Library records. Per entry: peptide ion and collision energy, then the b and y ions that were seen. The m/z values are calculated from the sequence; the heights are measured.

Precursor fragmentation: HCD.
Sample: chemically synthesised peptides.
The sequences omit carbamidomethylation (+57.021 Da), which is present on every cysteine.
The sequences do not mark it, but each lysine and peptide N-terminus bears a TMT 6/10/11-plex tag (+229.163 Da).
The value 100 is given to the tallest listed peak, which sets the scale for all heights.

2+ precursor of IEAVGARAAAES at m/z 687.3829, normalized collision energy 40
(106.0499, 9%) y1+
(235.0925, 9%) y2+
(306.1296, 5%) y3+
(343.2543, 100%) b1+
(377.1667, 1%) y4+
(448.2038, 2%) y5+
(463.7847, 56%) b7++
(472.2969, 98%) b2+
(499.3032, 9%) b8++
(534.8218, 14%) b9++
(543.3340, 84%) b3+
(570.3403, 14%) b10++
(604.3049, 6%) y6+
(634.8616, 30%) b11++
(642.4024, 81%) b4+
(675.3420, 6%) y7+
(699.4238, 57%) b5+
(732.3635, 22%) y8+
(770.4610, 29%) b6+
(831.4319, 16%) y9+
(902.4690, 45%) y10+
(1031.5116, 51%) y11+

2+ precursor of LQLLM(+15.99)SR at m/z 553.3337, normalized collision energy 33
(175.1190, 72%) y1+
(262.1510, 29%) y2+
(343.2543, 83%) b1+
(409.1864, 5%) y3+
(471.3128, 61%) b2+
(584.3969, 100%) b3+
(635.3545, 12%) y5+
(697.4810, 98%) b4+
(763.4131, 36%) y6+
(844.5164, 23%) b5+
(931.5484, 10%) b6+

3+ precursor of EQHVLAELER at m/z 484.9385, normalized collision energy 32
(175.1190, 14%) y1+
(304.1616, 4%) y2+
(312.6688, 100%) b3++
(359.2128, 9%) b1+
(362.2030, 31%) b4++
(417.2456, 11%) y3+
(418.7450, 9%) b5++
(454.2636, 5%) b6++
(483.7720, 1%) y8++
(487.2714, 58%) b2+
(518.7849, 5%) b7++
(546.2882, 13%) y4+
(617.3253, 55%) y5+
(624.3303, 62%) b3+
(723.3987, 4%) b4+
(730.4094, 91%) y6+
(829.4778, 16%) y7+

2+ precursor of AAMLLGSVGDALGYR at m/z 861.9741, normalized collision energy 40
(175.1190, 45%) y1+
(301.2073, 60%) b1+
(338.1823, 5%) y2+
(372.2444, 74%) b2+
(395.2037, 8%) y3+
(503.2849, 73%) b3+
(508.2878, 6%) y4+
(579.3250, 100%) y5+
(616.3690, 54%) b4+
(694.3519, 4%) y6+
(729.4531, 23%) b5+
(751.3734, 9%) y7+
(786.4745, 19%) b6+
(873.5065, 13%) b7+
(937.4738, 4%) y9+
(972.5750, 3%) b8+
(994.4952, 24%) y10+
(1107.5793, 15%) y11+
(1144.6234, 13%) b10+
(1215.6605, 3%) b11+
(1351.7039, 6%) y13+
(1422.7410, 8%) y14+
(1548.8293, 4%) b14+

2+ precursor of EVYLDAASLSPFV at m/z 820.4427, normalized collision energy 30
(265.1547, 28%) y2+
(362.2074, 100%) y3+
(449.2395, 26%) y4+
(621.3445, 17%) b3+
(734.4286, 15%) b4+
(849.4556, 37%) b5+
(920.4927, 22%) b6+
(991.5298, 31%) b7+
(1078.5618, 26%) b8+
(1191.6459, 11%) b9+
(1278.6779, 59%) b10+

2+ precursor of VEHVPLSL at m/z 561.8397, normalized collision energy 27
(110.0706, 1%) imm H
(219.1339, 9%) y2+
(329.2386, 2%) b1+
(332.2180, 3%) y3+
(347.7079, 29%) b4++
(396.2343, 26%) b5++
(429.2708, 100%) y4+
(452.7763, 59%) b6++
(458.2812, 4%) b2+
(496.2923, 22%) b7++
(528.3392, 5%) y5+
(595.3401, 32%) b3+
(694.4086, 95%) b4+
(904.5453, 1%) b6+